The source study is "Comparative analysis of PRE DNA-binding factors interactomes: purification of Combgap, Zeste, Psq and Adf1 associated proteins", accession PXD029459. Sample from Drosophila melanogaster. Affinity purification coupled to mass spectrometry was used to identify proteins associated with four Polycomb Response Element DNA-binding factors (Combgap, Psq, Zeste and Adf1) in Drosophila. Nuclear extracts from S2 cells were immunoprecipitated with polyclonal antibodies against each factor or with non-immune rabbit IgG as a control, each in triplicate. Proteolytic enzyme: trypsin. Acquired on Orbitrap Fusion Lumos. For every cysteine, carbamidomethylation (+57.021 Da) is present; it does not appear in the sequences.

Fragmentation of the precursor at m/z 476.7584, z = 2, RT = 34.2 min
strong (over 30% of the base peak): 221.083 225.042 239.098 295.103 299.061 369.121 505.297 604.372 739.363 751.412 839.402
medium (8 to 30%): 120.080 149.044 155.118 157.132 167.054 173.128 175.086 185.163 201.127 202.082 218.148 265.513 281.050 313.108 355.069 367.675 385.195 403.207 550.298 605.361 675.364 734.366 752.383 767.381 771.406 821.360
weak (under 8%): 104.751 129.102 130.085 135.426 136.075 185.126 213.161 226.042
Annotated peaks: 218.15 is y2 +AK; 505.30 is y5 +SSL; 604.37 is y6 +V; 202.08 is b2 +SN; 129.10 is y1-H2O; 130.09 is y1-NH3; 201.13 is y2-NH3; 120.08 is imm(F)
Top candidate: SNFVSSLAK, 0.90
Molecular formula: C42H69N11O14
Calculated mass: 951.5025 Da
Backbone bonds with an ion: 4 of 8
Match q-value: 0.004
Measured neutral mass: 951.502 Da